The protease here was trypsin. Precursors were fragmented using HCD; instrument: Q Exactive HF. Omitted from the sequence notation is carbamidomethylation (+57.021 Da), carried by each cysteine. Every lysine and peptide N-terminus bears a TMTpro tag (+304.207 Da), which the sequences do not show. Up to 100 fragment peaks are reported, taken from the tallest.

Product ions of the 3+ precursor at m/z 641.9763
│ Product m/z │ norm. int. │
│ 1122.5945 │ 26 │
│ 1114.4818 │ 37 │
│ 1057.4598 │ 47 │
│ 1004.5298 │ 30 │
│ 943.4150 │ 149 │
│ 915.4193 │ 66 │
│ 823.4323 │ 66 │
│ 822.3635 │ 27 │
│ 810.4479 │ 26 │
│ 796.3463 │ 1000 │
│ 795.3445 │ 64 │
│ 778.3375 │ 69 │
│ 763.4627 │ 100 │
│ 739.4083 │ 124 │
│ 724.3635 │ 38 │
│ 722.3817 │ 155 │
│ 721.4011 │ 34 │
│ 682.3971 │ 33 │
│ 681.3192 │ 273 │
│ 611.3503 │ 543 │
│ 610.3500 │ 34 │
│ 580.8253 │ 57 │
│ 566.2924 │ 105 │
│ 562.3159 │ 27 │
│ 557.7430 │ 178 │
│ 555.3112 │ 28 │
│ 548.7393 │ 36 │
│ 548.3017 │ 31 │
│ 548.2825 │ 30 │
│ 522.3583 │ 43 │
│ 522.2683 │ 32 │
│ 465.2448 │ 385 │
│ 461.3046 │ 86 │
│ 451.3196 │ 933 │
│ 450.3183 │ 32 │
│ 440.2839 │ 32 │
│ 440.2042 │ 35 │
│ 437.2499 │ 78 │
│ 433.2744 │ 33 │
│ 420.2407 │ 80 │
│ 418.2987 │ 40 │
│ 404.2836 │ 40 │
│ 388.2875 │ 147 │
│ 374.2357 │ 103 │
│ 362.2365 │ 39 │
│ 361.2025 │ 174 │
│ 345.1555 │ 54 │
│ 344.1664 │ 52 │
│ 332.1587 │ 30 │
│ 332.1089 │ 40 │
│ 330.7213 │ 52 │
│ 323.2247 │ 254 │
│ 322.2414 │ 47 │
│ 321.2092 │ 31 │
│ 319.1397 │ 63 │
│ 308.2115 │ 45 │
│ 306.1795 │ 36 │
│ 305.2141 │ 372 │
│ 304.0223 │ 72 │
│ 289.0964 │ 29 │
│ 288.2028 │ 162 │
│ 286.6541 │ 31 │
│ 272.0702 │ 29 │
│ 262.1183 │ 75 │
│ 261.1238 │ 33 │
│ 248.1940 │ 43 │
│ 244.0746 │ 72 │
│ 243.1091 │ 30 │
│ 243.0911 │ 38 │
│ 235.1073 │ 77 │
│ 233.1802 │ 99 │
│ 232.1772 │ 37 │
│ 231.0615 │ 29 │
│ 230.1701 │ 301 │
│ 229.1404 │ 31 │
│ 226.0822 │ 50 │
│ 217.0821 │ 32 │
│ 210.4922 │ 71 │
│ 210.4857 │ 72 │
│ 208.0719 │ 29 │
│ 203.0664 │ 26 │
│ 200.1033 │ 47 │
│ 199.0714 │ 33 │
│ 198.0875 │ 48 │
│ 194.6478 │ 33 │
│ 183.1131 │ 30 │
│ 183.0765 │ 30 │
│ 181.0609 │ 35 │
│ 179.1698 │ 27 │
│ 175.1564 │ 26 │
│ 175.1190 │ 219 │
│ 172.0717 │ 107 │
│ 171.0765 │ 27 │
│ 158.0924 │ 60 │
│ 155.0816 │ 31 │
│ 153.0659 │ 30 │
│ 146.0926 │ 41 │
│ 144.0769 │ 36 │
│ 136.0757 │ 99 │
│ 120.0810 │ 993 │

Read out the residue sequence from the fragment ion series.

The neutral mass is 1922.907 Da for the 3+ precursor at m/z 641.9763.

Start at 19.018 (water plus a proton) and follow the y series from the C-terminus:
y1 451.3196: +432.3018 = K(+304.21)
y2 611.3503: +160.0307 = C(+57.02)
y3 739.4083: +128.0580 = Q
y4 810.4479: +71.0396 = A
Taking the last y ion from MH+ leaves 1113.47 = an unresolved gap

b-ion series, N-terminus onward, starting at 1.007 (a proton):
b1 465.2448: +464.2375 = C(+57.02) with the terminal +304.21
b2 566.2924: +101.0476 = T
b3 681.3192: +115.0268 = D
b4 796.3463: +115.0271 = D
b5 943.4150: +147.0687 = F
b6 1057.4598: +114.0448 = N
b7 1114.4818: +57.0220 = G

Peptide: CTDDFNGAQCK | calculated mass: 1922.911 Da.

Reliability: firm
Explained peaks: [(796.3463, "b4"), (120.0810, "immonium F"), (451.3196, "y1"), (611.3503, "y2"), (465.2448, "b1"), (305.2141, "whole tag"), (681.3192, "b3"), (722.3817, "y3-17"), (943.4150, "b5"), (739.4083, "y3"), (172.0717, "internal NG"), (566.2924, "b2"), (437.2499, "a1"), (262.1183, "internal FN"), (778.3375, "b4-18"), (915.4193, "a5"), (319.1397, "internal FNG"), (200.1033, "internal AQ"), (1057.4598, "b6"), (332.1089, "internal TDD"), (1114.4818, "b7"), (144.0769, "internal NG-28"), (306.1795, "y2^2"), (721.4011, "y3-18"), (199.0714, "internal TD-18"), (217.0821, "internal TD"), (243.1091, "internal NGA"), (548.2825, "b2-18"), (289.0964, "internal QC"), (231.0615, "internal DD"), (810.4479, "y4"), (203.0664, "internal DD-28")]